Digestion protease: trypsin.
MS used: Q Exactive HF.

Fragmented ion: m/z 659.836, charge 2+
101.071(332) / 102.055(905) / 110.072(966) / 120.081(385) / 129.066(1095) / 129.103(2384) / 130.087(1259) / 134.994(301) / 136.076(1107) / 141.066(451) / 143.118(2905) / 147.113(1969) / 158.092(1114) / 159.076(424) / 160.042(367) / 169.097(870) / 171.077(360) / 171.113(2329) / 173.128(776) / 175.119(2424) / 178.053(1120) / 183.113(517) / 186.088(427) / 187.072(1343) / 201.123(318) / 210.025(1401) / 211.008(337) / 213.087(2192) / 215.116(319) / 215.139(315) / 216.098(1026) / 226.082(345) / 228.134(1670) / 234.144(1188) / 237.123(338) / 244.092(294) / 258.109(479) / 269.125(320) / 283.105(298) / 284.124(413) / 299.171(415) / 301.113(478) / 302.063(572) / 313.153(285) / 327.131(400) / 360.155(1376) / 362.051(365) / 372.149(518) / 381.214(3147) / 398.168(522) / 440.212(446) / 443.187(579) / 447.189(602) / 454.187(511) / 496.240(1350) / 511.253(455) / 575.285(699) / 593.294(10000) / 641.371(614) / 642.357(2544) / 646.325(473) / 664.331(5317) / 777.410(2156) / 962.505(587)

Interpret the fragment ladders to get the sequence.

Precursor record: m/z 659.836 | charge 2+ | neutral mass 1317.657 Da.

y series read C-terminus first; origin at water plus a proton (19.018):
y1 147.113: +128.095 = K
y2 234.144: +87.031 = S
y3 381.214: +147.070 = F
y4 496.240: +115.026 = D
y5 593.294: +97.054 = P
y6 664.331: +71.037 = A
y7 777.410: +113.079 = L/I
y9 962.505: +185.095 = a gap that could be A + N, or G + Q
From the last y ion to the intact peptide (MH+): 356.16 = an unresolved gap

Starting from a proton (1.007), the b series reads from the N-terminus:
b2 171.113: +170.106 = a gap that could be A + V, or G + L/I
b3 228.134: +57.021 = G

Across the two ladders, b 228.134 to the complement of y 962.505: 129.03 = E

Reading, N- to C-terminus: {170.106}GE{185.095}LAPDFSK (unresolved stretches are given as masses). Each L may be isoleucine.

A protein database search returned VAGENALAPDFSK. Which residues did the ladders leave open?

- VA: calculated 170.106, observed 170.106
- NA: calculated 185.080, observed 185.095
The peptide's calculated mass is 1317.656 Da.

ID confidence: 0.99
Fragment matches: int. AG-CO = 101.071; imm(E) = 102.055; imm(F) = 120.081; int. AG = 129.066; y(1)-H2O = 129.103; y(1)-NH3 = 130.087; a(2) = 143.118; y(1) = 147.113; int. NA-CO = 158.092; int. GE-CO = 159.076; int. AP = 169.097; b(2) = 171.113; int. NA = 186.088; int. GE = 187.072; int. PD = 213.087; int. EN-CO = 216.098; int. EN-H2O = 226.082; b(3) = 228.134; y(2) = 234.144; int. EN = 244.092; int. AGE = 258.109; int. GEN-H2O = 283.105; int. APD = 284.124; int. NAL = 299.171; int. GEN = 301.113; int. PDF = 360.155; int. AGEN = 372.149; y(3) = 381.214; int. PDFS = 447.189; y(4) = 496.240; y(5)-H2O = 575.285; y(5) = 593.294; y(6)-H2O = 646.325; y(6) = 664.331; y(7) = 777.410; y(9) = 962.505